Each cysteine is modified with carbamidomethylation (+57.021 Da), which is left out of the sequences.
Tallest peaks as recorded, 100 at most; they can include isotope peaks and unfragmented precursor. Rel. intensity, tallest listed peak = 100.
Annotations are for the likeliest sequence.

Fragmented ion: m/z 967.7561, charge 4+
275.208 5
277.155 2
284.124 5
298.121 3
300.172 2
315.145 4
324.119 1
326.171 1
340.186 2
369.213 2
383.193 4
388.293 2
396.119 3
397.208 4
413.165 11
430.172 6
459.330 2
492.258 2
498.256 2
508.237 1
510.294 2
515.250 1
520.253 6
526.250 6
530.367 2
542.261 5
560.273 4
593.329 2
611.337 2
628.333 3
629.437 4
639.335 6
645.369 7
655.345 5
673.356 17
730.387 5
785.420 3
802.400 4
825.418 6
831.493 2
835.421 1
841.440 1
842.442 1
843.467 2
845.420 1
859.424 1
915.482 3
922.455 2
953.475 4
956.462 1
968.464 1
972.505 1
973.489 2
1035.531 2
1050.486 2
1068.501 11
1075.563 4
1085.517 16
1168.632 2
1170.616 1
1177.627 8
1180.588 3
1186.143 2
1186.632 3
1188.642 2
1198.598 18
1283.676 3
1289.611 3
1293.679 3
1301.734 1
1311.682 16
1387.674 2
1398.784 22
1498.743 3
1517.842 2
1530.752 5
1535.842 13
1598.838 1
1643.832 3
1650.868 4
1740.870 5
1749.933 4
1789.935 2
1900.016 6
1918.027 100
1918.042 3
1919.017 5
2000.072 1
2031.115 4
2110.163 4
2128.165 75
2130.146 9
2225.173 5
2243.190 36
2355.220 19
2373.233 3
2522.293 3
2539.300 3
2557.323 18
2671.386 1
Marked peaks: 275.208: y(2) +KK | 388.293: y(3) +L | 459.330: y(4) +A | 530.367: y(5) +A | 629.437: y(6) +V | 831.493: y(8) +SD | 1075.563: y(10) +DE | 1188.642: y(11) +I | 1301.734: y(12) +L | 1398.784: y(13) +P | 1535.842: y(14) +H | 1650.868: y(15) +D | 1749.933: y(16) +V | 1918.027: y(18) +PA | 2031.115: y(19) +I | 2128.165: y(20) +P | 2243.190: y(21) +D | 2557.323: y(23) +WQ | 277.155: b(2) +YL | 560.273: b(5) +GPE | 673.356: b(6) +I | 841.440: b(8) +PA | 1085.517: b(10) +ED | 1198.598: b(11) +L | 1311.682: b(12) +L | 1517.842: y(14)-H2O | 1900.016: y(18)-H2O | 2110.163: y(20)-H2O | 2225.173: y(21)-H2O | 2539.300: y(23)-H2O | 542.261: b(5)-H2O | 655.345: b(6)-H2O | 1180.588: b(11)-H2O | 1293.679: b(12)-H2O | 284.124: int GPE | 300.172: int LW | 315.145: int WQ | 326.171: int DPI | 340.186: int PEI | 383.193: int PAVD | 397.208: int LGPE | 413.165: int PAED | 430.172: int WQD | 520.253: int PAVDH | 526.250: int PAEDL | 593.329: int PIPAVD | 639.335: int PAEDLL | 1919.017: y(18) isotope
Peptide call: YLGPEIPAEDLLWQDPIPAVDHPLIDESDVAALKK 0.99
Modified residues: none
Precursor error: -0.8 ppm
Explained intensity: 74%
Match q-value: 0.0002
Source protein: Catalase-peroxidase (katG, A0A2J8CR15)
Position in protein: 437-471
Organism: Verticillium dahliae
Precursor neutral mass: 3866.995 Da
Order taken from the database: Y1-L2, G3-E5, P7-A8, E9-D10, W13-Q14, P18-A19, D26-E27, S28-D29

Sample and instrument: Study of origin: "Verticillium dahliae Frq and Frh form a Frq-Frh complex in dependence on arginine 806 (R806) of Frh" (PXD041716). The biological source of the sample is Verticillium dahliae JR2. Proteins were cut into peptides with trypsin. MS instrument: Q Exactive HF. The software merged each recognised isotope cluster into one peak at charge 1.